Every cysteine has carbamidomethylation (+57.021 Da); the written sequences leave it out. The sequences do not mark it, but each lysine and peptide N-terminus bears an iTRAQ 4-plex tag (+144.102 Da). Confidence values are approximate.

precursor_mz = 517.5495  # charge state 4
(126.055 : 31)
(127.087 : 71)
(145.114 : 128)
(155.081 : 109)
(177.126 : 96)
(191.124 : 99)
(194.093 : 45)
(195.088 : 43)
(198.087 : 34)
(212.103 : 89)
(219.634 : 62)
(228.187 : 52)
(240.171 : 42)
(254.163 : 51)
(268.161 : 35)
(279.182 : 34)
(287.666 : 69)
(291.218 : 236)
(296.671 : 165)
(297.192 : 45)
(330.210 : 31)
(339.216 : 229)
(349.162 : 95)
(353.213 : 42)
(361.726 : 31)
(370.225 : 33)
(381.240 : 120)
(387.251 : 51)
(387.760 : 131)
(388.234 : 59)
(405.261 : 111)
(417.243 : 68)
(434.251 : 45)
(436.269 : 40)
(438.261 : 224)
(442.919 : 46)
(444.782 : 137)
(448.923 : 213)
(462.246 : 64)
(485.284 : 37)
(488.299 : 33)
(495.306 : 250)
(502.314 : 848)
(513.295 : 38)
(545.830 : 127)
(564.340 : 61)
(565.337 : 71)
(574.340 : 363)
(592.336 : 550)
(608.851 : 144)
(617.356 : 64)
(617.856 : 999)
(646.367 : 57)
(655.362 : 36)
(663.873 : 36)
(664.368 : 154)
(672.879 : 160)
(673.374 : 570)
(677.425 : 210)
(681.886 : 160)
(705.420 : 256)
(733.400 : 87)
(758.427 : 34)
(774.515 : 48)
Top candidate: VHGPGIQSGTTNKPNK (secure, 99%)
Calculated mass: 2066.1598 Da | Precursor error: +4.4 ppm | Backbone bonds with an ion: 14 of 15 | Source protein: Filamin-A (FLNA, P21333) | Position in protein: 1360-1375 | Precursor neutral mass: 2066.169 Da
Peak assignments: 291.218 is y1, 405.261 is y2, 502.314 is y3, 774.515 is y4, 387.760 is y4++, 444.782 is y5++, 495.306 is y6++, 545.830 is y7++, 574.340 is y8++, 617.856 is y9++, 681.886 is y10++, 381.240 is b2, 191.124 is b2++, 438.261 is b3, 219.634 is b3++, 268.161 is b4++, 592.336 is b5, 296.671 is b5++, 705.420 is b6, 353.213 is b6++, 417.243 is b7++, 387.251 is y2-H2O, 388.234 is y2-NH3, 485.284 is y3-NH3, 436.269 is y5-NH3++, 565.337 is y8-H2O++, 608.851 is y9-H2O++, 672.879 is y10-H2O++, 673.374 is y10-NH3++, 758.427 is y12-NH3++, 287.666 is b5-H2O++, 564.340 is a5, 677.425 is a6, 513.295 is prec-NH3++++, 127.087 is internal GP-CO, 155.081 is internal GP, 195.088 is internal HG, 212.103 is internal PN, 349.162 is internal HGPG, 488.299 is internal TNK

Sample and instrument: Sample: Homo sapiens. Experimental condition: material: brain vessel tissue; groups in itraq mix: control and three intracranial aneurysm subgroups (pooled). Peptides were generated by digestion with trypsin. Note that the data were acquired on LTQ Orbitrap with HCD fragmentation.